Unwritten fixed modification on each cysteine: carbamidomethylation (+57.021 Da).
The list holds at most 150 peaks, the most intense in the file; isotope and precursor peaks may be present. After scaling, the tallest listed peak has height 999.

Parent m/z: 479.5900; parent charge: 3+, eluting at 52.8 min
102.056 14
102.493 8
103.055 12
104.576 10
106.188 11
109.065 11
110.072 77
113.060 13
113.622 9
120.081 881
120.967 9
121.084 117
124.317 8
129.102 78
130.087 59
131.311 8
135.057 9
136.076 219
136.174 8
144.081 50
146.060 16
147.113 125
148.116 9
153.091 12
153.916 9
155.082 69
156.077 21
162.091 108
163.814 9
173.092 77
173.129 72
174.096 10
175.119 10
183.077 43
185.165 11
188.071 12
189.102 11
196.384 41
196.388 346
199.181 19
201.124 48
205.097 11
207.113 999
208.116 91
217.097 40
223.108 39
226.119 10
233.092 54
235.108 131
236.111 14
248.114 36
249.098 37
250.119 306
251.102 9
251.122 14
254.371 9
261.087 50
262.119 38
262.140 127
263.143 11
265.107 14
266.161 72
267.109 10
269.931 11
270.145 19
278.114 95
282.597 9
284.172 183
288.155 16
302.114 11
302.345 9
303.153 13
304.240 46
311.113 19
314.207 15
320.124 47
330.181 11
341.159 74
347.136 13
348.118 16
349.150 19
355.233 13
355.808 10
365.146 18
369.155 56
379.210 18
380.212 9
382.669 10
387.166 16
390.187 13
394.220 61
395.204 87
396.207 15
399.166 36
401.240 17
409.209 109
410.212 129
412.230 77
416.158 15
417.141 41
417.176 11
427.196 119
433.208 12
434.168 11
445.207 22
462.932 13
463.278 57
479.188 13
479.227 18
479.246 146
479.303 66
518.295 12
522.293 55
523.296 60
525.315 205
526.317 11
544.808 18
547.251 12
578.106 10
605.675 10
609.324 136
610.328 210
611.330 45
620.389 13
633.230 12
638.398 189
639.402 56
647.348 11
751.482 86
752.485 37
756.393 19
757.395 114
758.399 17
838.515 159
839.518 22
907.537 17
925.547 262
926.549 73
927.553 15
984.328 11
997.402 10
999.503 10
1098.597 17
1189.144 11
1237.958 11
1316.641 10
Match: SFNYSSLLIQHK
Certainty: confident
Elemental formula: C66H101N17O19; Calculated mass: 1435.7460 Da; Mass error: +1.5 ppm; Matched intensity: 62%; Measured neutral mass: 1435.748 Da; Stretches of unproven order: S1-F2
Fragment assignments:
* 110.072 = Imm-H
* 120.081 = Imm-F
* 121.084 = Imm-F 13C
* 129.102 = y1-H2O
* 130.087 = y1-NH3
* 136.076 = Imm-Y
* 147.113 = y1
* 148.116 = y1 13C
* 173.129 = SL-CO internal
* 201.124 = SL internal
* 207.113 = a2
* 208.116 = a2 13C
* 217.097 = b2-H2O
* 223.108 = YS-CO internal
* 233.092 = YS-H2O internal
* 235.108 = b2
* 236.111 = b2 13C
* 250.119 = NY-CO internal
* 251.102 = YS internal
* 251.122 = NY-CO internal 13C
* 262.119 = FN internal
* 266.161 = y2-H2O
* 270.145 = SSL-H2O internal
* 278.114 = NY internal
* 284.172 = y2
* 288.155 = SSL internal
* 314.207 = SLL internal
* 347.136 = NYS-H2O internal
* 349.150 = b3
* 355.233 = LIQ internal
* 365.146 = NYS internal
* 379.210 = IQH internal
* 380.212 = IQH internal 13C
* 394.220 = y3-H2O
* 395.204 = y3-NH3
* 396.207 = y3-NH3 13C
* 401.240 = SSLL internal
* 412.230 = y3
* 463.278 = y8^2
* 525.315 = y4
* 526.317 = y4 13C
* 544.808 = y9^2
* 638.398 = y5
* 639.402 = y5 13C
* 751.482 = y6
* 752.485 = y6 13C
* 838.515 = y7
* 839.518 = y7 13C
* 907.537 = y8-H2O
* 925.547 = y8
* 926.549 = y8 13C
* 927.553 = y8 13C2

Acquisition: The sample was sourced from Homo sapiens. Experimental condition: strain: HEK293; material: cells; fraction: 06. enzyme=trypsin. Frag. method: HCD.